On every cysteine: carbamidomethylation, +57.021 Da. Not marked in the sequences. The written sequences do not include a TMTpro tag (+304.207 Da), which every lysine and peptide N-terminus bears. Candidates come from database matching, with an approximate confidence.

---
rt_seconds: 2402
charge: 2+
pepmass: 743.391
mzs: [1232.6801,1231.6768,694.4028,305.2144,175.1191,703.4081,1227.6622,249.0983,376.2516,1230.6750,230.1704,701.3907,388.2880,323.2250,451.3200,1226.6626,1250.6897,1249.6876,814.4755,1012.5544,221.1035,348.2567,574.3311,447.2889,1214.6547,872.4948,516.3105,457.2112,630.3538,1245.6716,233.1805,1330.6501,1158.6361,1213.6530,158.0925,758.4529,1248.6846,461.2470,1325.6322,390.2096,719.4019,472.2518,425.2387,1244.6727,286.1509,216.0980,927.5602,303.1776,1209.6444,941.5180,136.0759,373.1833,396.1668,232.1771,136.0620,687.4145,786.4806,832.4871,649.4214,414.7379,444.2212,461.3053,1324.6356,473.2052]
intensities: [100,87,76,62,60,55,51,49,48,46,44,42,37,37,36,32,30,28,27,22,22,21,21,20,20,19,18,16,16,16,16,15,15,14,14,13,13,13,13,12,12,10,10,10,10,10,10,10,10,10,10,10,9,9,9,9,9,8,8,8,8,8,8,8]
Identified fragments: y1 (175.1191); y2 (303.1776); y3 (390.2096); y4 (461.2470); y5 (574.3311); y6 (687.4145); y7 (758.4529); y8 (872.4948); b1 (376.2516); b2 (447.2889); y1-NH3 (158.0925); y2-NH3 (286.1509); y3-NH3 (373.1833); y4-NH3 (444.2212); y9-H3PO4 (941.5180); y10-H3PO4 (1012.5544); b3-H3PO4 (516.3105); b4-H3PO4 (630.3538); b5-H3PO4 (701.3907); b6-H3PO4 (814.4755); b7-H3PO4 (927.5602); a1 (348.2567); p-H3PO4^2 (694.4028); whole tag (305.2144)
Best match: AAS(+79.97)NAILASQR (0.99)
Mods: phosphorylation on S3
Elemental formula: C53[13C]7H106N17[15N]2O22P
Theoretical neutral mass: 1484.7673 Da
Share of listed intensity explained: 37%
Backbone bonds with an ion: 10 of 10
Protein match: E3 ubiquitin-protein ligase DTX1 (Dtx1, Q61010)
Position in protein: 213-223
Stretches of unproven order: none

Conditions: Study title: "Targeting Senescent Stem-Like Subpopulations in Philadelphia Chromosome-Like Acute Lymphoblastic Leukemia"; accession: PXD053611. The specimen is from Mus musculus. Cells were lysed, digested, desalted and labelled with TMT16, then pooled. The pool was separated by high-pH HPLC into 40 fractions concatenated to 20. Phosphopeptides were enriched with TiO2 and analysed on a Q Exactive HF. Recorded for this sample: run type: fraction series; material: leukemia cells from xenograft; health: CRLF2-rearranged Ph-like B-cell acute lymphoblastic leukemia; treatment: ruxolitinib in vivo; extract: TiO2 phosphopeptide enrichment; mixed channels: ruxolitinib 0, 3, 7, 28, 56 days in two xenograft models; fraction: 19. Peptides were produced with trypsin as the protease. Recorded with HCD fragmentation (instrument: Q Exactive HF).